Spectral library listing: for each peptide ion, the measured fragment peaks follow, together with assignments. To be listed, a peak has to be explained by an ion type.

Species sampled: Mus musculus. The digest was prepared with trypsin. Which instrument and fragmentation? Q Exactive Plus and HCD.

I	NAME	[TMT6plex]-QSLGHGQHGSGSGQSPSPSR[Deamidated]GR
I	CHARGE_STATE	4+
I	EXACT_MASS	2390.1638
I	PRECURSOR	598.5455
ProductMz  I(rel)     Annotation
================================
110.071    0.78       imm H
175.118    0.32       y1+
287.158    0.40       y5++
358.227    0.26       b1+
376.716    0.27       b5++
556.281    0.22       y5-NH3+
566.295    0.27       b9++
573.308    1.00       y5+
615.362    0.45       b4+
638.320    0.26       b11++
660.341    0.39       y6+
672.828    0.33       b12-H2O++
701.342    0.22       b13-H2O++
701.845    0.34       b13-H2O++ isotope
752.421    0.23       b5+
757.394    0.70       y7+
774.374    0.39       b14++
809.386    0.30       b15-NH3++
937.495    0.27       b7+
Probability: 0.85

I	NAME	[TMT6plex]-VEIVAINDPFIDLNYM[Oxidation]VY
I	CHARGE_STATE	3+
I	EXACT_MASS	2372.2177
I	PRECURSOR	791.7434
ProductMz  I(rel)     Annotation
================================
120.080    0.12       imm F
136.075    0.71       imm Y
157.133    0.11       internal AI-CO
182.080    0.24       y1+
185.128    0.07       internal AI
201.122    0.08       internal ID-CO
217.132    0.29       internal PF-CO
219.115    0.17       internal M[Oxidation]V-CO
228.133    0.12       internal IN
229.117    0.09       internal ID
230.169    0.18       tag ion
245.127    0.25       internal PF
247.109    0.08       internal M[Oxidation]V
278.112    0.07       internal NY
281.148    0.14       y2+
301.242    0.08       a1+
311.104    0.12       internal YM[Oxidation]
329.237    0.14       b1+
343.159    0.20       internal IND
360.153    0.06       internal DPF
425.147    0.09       internal NYM[Oxidation]
458.279    0.50       b2+
473.237    0.29       internal DPFI
506.222    0.07       internal DLNY
543.368    0.09       a3+
571.362    0.62       b3+
670.430    0.85       b4+
700.362    0.07       internal PFIDLN
741.466    1.00       b5+
854.549    0.23       b6+
968.593    0.09       b7+
1066.594   0.06       b8-NH3+
1083.618   0.31       b8+
Probability: 0.98

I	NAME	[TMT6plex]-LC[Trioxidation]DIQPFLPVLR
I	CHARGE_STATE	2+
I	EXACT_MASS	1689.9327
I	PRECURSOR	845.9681
ProductMz  I(rel)     Annotation
================================
120.080    0.13       imm F
158.092    0.07       y1-NH3+
169.133    0.11       internal PV-CO
175.118    0.39       y1+
197.128    0.16       internal PV
217.133    0.07       internal PF-CO
230.169    0.55       tag ion
245.127    0.15       internal PF
271.175    0.13       y2-NH3+
288.202    0.08       y2+
310.211    0.09       internal LPV
315.258    0.21       a1+
343.253    0.61       b1+
358.211    0.09       internal PFL
467.295    0.17       y4-NH3+
484.322    0.43       y4+
494.245    0.09       b2+
597.405    0.06       y5+
609.272    1.00       b3+
841.525    0.50       y7+
969.586    0.14       y8+
1082.665   0.14       y9+
1197.694   0.07       y10+
Probability: 0.90